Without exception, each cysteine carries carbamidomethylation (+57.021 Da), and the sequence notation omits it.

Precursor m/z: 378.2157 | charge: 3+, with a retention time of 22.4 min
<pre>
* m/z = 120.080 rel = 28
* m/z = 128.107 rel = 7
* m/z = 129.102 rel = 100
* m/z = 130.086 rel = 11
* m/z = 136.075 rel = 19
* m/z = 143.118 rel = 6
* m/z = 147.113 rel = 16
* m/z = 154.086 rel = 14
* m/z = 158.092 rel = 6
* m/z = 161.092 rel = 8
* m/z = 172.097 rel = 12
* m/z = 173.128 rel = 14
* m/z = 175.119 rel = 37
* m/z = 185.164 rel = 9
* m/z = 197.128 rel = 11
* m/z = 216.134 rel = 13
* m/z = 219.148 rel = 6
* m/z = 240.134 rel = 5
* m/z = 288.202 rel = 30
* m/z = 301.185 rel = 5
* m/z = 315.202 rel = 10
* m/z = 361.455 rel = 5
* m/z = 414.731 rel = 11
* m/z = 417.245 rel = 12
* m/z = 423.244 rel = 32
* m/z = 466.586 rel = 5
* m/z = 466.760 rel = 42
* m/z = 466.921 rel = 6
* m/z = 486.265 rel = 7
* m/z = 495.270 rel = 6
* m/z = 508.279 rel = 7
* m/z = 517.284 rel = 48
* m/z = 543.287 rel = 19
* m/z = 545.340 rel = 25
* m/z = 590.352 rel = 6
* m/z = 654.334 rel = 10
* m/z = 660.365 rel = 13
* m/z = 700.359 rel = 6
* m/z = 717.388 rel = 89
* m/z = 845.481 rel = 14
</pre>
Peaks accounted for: y1-NH3 (158.092) | a2 (173.128) | y1 (175.119) | internal SK (216.134) | y2 (288.202) | y7-NH3 2+ (414.731) | y3 (417.245) | y7 2+ (423.244) | y8 2+ (466.760) | y9-H2O 2+ (508.279) | y9 2+ (517.284) | y4 (545.340) | y5 (660.365) | y6-NH3 (700.359) | y6 (717.388) | y7 (845.481)
Rank 1: VTSKGDKELR (firm, 99%)
Mods: none
Explained intensity: 55%
Backbone bonds with an ion: 9 of 9
Protein match: Fibrinogen alpha chain (FGA, P02671)
Position in protein: 434-443
Protein's organism: Homo sapiens
Neutral mass: 1131.625 Da
Stretches of unproven order: none

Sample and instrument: Sampled organism(s): Homo sapiens. Experimental condition: clinical group: histologically normal; time: fetal; material: liver; extract: basic reversed-phase peptide fractionation; method: basic reversed-phase fractionation, LTQ Orbitrap Elite; fraction: 31. Peptides were fragmented with HCD.